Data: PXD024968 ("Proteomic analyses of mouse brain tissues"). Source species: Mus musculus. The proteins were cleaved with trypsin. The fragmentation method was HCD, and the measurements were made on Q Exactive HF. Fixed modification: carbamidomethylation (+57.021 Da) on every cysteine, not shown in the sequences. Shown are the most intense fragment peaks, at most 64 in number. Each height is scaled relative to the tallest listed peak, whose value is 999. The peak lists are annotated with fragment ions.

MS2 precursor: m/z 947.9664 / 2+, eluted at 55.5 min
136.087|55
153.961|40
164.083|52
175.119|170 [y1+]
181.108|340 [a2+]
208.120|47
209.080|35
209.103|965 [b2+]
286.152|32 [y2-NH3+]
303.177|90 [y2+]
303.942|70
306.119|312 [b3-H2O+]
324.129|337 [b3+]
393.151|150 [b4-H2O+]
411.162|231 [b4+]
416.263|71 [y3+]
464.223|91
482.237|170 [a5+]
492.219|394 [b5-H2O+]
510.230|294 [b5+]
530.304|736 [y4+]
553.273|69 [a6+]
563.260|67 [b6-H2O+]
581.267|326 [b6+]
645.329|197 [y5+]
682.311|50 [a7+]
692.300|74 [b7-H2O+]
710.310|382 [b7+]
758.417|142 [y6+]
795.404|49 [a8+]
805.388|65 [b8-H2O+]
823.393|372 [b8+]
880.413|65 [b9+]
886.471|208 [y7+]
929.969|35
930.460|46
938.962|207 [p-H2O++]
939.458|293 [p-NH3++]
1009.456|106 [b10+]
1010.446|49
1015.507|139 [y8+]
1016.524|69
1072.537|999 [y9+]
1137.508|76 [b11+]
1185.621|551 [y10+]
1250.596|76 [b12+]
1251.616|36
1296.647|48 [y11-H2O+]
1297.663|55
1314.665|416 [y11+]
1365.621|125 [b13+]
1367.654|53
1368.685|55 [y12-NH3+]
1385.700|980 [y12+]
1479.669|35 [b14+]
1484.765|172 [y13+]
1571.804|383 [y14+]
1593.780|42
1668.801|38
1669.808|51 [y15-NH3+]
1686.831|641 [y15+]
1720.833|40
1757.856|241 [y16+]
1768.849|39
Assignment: HADSVAELGEQIDNLQR
Estimated probability: 0.99
Modified residues: none
Formula: C78H127N25O30
Monoisotopic mass: 1893.9181 Da
Matched intensity: 93%
Neutral mass: 1893.918 Da